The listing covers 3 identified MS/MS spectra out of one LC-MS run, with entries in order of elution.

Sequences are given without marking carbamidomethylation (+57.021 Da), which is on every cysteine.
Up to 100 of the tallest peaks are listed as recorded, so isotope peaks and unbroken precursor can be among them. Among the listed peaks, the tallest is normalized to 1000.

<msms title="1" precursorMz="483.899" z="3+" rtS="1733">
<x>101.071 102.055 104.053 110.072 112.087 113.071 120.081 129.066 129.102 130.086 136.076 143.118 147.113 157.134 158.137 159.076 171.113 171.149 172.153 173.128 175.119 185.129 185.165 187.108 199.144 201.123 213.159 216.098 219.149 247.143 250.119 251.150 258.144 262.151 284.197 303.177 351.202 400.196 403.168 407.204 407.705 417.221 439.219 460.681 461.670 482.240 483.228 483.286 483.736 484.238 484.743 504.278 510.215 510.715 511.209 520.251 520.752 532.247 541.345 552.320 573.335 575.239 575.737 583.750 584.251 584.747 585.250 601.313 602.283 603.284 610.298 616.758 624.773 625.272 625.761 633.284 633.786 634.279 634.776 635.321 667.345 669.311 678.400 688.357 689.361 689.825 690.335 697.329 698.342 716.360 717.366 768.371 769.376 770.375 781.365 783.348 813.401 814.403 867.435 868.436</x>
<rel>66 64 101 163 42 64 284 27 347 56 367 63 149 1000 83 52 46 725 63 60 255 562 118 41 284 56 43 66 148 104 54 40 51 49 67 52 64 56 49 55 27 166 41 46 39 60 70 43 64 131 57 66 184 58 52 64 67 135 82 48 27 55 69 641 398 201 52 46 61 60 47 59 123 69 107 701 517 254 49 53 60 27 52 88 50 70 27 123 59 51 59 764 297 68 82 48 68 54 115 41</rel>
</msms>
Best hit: ALVFVDNHDNQR + a sodium ion in place of a proton (+21.982 Da) (site open)
Match confidence: probable, 90%
What each peak is:
m/z 157.134: a2
m/z 633.284: y10++
m/z 583.750: y9++
m/z 185.129: b2
m/z 633.786: y10++ M+1
m/z 584.251: y9++ M+1
m/z 120.081: imm(F)
m/z 175.119: y1
m/z 510.215: y8++
m/z 417.221: y3
m/z 110.072: imm(H)
m/z 219.149: int. VF-CO
m/z 532.247: y4
m/z 624.773: y10-NH3++
m/z 185.165: int. LV-CO
m/z 247.143: int. VF
m/z 158.137: a2 M+1
m/z 689.825: y11++
m/z 575.737: y9-NH3++ M+1
m/z 625.272: y10-NH3++ M+1
m/z 284.197: b3
m/z 101.071: imm(Q)
m/z 667.345: b6
m/z 510.715: y8++ M+1
m/z 400.196: y3-NH3
m/z 575.239: y9-NH3++
m/z 303.177: y2
m/z 783.348: y6
m/z 460.681: y7++
m/z 213.159: int. LV
m/z 112.087: imm(R-NH3)
m/z 669.311: y5

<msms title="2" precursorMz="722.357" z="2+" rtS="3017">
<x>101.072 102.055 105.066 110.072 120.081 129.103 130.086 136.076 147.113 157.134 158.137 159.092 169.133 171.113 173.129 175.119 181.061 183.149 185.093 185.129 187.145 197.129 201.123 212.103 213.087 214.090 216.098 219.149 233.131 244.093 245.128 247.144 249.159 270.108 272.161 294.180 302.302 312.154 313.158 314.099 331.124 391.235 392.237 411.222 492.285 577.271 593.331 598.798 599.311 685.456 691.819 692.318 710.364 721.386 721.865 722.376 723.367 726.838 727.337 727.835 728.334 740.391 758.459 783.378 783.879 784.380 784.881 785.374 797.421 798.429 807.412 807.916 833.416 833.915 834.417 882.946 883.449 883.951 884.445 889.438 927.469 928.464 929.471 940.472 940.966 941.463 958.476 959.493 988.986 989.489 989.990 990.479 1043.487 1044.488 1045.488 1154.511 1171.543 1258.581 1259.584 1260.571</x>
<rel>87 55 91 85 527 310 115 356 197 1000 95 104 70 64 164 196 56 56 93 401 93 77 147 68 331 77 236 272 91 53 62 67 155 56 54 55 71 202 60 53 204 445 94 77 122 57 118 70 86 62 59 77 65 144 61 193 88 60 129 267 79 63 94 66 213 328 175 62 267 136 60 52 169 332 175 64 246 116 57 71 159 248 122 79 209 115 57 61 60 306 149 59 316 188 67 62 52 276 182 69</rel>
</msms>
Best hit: AISQDMGFTTPFK selected as M+1
Match confidence: secure, 99%
Modified residues: none
Intensity explained: 40%
Bonds covered: 11 of 12
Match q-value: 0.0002
Residues the ladder does not order: A1-I2
What each peak is:
m/z 157.134: a2
m/z 120.081: imm(F)
m/z 391.235: y3
m/z 185.129: b2
m/z 1043.487: y9
m/z 129.103: y1-H2O
m/z 1258.581: y11
m/z 797.421: y7
m/z 928.464: y8
m/z 331.124: int. SQD
m/z 147.113: y1
m/z 1044.488: y9 M+1
m/z 1259.584: y11 M+1
m/z 798.429: y7 M+1
m/z 929.471: y8 M+1
m/z 492.285: y4
m/z 593.331: y5
m/z 130.086: y1-NH3
m/z 158.137: a2 M+1
m/z 392.237: y3 M+1
m/z 101.072: imm(Q)
m/z 1045.488: y9 M+2
m/z 740.391: y6
m/z 1154.511: y10-NH3
m/z 577.271: y10-H2O++
m/z 294.180: y2
m/z 272.161: b3
m/z 1171.543: y10

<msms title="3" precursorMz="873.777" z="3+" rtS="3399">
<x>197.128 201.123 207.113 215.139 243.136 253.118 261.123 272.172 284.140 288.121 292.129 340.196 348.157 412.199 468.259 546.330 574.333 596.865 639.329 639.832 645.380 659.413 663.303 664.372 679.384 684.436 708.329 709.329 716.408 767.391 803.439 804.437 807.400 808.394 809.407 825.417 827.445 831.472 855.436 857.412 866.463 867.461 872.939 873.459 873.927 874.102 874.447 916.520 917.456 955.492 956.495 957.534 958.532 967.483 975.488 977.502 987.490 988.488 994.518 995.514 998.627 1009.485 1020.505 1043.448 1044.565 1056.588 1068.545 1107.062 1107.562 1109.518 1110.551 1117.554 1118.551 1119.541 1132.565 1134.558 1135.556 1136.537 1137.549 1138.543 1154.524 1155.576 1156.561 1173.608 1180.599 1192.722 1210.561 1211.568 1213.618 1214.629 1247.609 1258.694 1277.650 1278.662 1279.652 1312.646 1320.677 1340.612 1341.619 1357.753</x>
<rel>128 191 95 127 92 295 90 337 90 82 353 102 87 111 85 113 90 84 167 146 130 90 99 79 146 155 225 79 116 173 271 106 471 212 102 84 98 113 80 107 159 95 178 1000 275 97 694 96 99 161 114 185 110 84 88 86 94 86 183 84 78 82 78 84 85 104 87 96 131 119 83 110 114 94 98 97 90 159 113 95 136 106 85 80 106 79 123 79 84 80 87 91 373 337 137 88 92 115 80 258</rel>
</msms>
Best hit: IGYLVIPDEADGSEELISAATIANR selected as M+2
Match confidence: probable, 90%
Modified residues: none
Intensity explained: 7%
Bonds covered: 6 of 24
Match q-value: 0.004
Residues the ladder does not order: I1-V5, P7-L16, T21-R25
What each peak is:
m/z 803.439: y8
m/z 716.408: y7
m/z 546.330: b5
m/z 804.437: y8 M+1
m/z 916.520: y9
m/z 659.413: b6
m/z 574.333: y5
m/z 1312.646: b13-H2O

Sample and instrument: Protein cleavage by trypsin.